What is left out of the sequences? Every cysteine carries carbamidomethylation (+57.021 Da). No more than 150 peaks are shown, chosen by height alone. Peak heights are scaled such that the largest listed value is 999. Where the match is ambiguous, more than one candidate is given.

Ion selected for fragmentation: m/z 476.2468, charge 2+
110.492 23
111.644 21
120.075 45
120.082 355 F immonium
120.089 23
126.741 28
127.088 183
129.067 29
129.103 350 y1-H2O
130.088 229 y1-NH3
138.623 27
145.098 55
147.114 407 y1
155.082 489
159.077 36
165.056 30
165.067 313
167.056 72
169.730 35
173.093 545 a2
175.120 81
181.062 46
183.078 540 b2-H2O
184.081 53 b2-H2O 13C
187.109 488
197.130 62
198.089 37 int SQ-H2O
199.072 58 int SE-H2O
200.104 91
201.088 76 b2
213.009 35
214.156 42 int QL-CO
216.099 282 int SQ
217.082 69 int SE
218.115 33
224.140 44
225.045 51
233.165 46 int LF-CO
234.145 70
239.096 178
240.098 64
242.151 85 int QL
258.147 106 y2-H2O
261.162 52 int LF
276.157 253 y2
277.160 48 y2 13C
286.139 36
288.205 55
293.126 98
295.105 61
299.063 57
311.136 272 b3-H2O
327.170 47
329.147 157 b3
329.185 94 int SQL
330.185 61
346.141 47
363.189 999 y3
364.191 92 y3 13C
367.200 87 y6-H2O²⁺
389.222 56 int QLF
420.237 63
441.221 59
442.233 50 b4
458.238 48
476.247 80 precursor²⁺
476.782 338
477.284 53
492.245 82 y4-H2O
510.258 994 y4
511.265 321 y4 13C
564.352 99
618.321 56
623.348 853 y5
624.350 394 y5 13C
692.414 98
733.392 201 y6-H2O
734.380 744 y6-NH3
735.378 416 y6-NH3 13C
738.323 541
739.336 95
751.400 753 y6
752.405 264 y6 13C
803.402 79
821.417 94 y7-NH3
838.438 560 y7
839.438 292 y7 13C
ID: [Acetyl]-ASQLFSEK, 0.99
Elemental formula: C42H66N10O15
Theoretical neutral mass: 950.4709 Da
Protein: Endophilin-A3 (SH3GL3, Q99963)
Taxon: Homo sapiens
Neutral mass: 950.479 Da

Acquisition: Sample from Homo sapiens. The proteins underwent trypsin digestion. How were the ions fragmented? By HCD.